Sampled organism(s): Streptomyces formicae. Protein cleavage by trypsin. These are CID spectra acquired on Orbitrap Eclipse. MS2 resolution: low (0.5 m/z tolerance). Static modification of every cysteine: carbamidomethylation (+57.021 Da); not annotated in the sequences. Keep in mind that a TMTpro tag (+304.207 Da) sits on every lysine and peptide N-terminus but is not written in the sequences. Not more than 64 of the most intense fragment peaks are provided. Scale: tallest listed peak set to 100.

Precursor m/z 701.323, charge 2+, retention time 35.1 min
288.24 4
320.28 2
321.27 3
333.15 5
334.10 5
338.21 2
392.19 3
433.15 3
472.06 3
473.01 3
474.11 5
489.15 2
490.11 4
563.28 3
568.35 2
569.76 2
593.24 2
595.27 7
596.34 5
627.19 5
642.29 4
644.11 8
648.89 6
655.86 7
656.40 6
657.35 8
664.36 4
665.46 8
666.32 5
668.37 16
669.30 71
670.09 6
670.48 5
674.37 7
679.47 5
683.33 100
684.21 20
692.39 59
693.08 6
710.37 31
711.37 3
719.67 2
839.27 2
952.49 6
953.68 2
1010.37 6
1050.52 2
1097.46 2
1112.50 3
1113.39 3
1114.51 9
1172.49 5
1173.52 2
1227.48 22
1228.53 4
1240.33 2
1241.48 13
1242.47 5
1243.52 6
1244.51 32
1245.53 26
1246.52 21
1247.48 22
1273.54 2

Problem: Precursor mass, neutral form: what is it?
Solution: The calculation (m/z − 1.00728) × 2 returns 1400.631 Da.

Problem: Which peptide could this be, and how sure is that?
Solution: SGNEPYCDR
Conf.: near certain, 99%
Alternatives: nothing close

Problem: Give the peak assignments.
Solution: 392.19 is b1, 433.15 is y3-NH3, 563.28 is b3, 595.27 is y4-H2O, 664.36 is a4, 674.37 is b4-H2O, 710.37 is y5, 711.37 is y5 iso1, 952.49 is b6, 953.68 is b6 iso1, 1010.37 is y8, 1112.50 is b7, 1227.48 is b8, 1228.53 is b8 iso1

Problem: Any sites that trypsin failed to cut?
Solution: No site was missed.

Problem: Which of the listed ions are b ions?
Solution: b1, b3, b6, b7 and b8.

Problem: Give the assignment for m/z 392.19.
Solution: The signal at m/z 392.19 is annotated b1: the first residue (S), charge 1+.

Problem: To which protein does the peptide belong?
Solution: Divergent 4Fe-4S mono-cluster domain-containing protein (KY5_0947c, A0A291Q3A2), residues 119 to 127.